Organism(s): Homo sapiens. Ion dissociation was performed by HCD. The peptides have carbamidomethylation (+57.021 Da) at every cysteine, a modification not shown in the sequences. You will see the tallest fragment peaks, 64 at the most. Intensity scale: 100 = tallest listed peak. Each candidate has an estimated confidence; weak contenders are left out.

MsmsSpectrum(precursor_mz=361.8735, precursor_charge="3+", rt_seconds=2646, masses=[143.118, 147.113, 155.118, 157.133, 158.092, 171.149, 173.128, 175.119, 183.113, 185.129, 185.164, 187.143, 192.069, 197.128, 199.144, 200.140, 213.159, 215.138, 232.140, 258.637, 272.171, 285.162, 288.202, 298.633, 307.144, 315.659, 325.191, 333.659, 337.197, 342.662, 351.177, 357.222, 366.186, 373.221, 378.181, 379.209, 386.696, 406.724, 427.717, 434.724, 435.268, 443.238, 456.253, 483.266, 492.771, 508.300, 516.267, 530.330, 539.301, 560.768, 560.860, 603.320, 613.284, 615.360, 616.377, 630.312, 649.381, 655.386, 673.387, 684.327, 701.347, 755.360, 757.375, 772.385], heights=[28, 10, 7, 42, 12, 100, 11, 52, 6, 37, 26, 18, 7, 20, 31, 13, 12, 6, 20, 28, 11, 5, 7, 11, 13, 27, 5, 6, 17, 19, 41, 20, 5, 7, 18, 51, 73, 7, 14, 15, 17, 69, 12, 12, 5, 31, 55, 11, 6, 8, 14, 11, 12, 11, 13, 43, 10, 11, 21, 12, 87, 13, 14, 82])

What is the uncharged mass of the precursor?
M = (m/z − 1.00728) × 3 = 1082.599 Da.

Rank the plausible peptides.
VVLAANHFGR (confidence 99%)

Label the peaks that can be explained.
- 157.133: internal LA-CO
- 158.092: y1-NH3
- 171.149: a2
- 175.119: y1
- 185.129: internal LA
- 185.164: internal VL-CO
- 199.144: b2
- 213.159: internal VL
- 232.140: y2
- 258.637: y4 2+
- 307.144: y5-NH3 2+
- 315.659: y5 2+
- 342.662: y6-NH3 2+
- 351.177: y6 2+
- 378.181: y7-NH3 2+
- 379.209: y3
- 386.696: y7 2+
- 434.724: y8-NH3 2+
- 443.238: y8 2+
- 492.771: y9 2+
- 516.267: y4
- 613.284: y5-NH3
- 630.312: y5
- 684.327: y6-NH3
- 701.347: y6
- 755.360: y7-NH3
- 772.385: y7

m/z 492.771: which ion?
Peak at m/z 492.771, assigned y9 2+: the last 9 residues (VLAANHFGR), charge 2+.